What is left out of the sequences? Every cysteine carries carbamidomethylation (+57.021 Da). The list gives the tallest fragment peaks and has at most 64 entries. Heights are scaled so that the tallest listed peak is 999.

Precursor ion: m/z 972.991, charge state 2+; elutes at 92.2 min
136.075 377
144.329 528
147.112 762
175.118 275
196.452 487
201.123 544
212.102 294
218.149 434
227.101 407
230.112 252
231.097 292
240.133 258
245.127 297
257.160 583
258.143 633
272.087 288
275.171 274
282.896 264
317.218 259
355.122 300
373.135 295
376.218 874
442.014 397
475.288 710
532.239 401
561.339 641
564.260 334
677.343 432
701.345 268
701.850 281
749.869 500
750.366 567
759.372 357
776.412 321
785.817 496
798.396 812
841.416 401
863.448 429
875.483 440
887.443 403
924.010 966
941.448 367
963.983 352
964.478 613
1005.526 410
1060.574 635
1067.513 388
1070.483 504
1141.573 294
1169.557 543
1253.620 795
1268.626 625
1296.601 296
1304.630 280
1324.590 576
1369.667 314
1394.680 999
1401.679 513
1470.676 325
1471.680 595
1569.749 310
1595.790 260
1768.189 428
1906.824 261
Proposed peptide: LSLDFNNHEVVSDVTQK - high, 99%
Elemental formula: C84H133N23O30
Monoisotopic mass: 1943.9589 Da
Cleavages seen: 11 of 16
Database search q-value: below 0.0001
Precursor neutral mass: 1943.967 Da
Peak identities:
ion	m/z
y(1)	147.112
b(2)	201.123
y(2)-18	257.160
y(2)-17	258.143
y(2)	275.171
y(3)	376.218
y(4)	475.288
y(6)	677.343
y(13)-18^2	749.869
y(13)-17^2	750.366
y(7)	776.412
y(8)	875.483
b(8)	941.448
precursor-18^2	963.983
precursor-17^2	964.478
b(9)	1070.483
y(10)	1141.573
b(10)	1169.557
b(11)	1268.626
y(12)	1369.667
b(13)	1470.676
b(14)	1569.749

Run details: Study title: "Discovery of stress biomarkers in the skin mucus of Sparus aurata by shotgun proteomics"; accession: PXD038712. Sample organism: Sparus aurata. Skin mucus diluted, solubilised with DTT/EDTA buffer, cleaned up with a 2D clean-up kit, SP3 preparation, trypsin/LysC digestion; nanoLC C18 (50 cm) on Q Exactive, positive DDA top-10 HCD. The sample: material: skin mucus; treatment: repeated net-handling. The enzyme used for digestion was trypsin. The mass spectrometer was Q Exactive.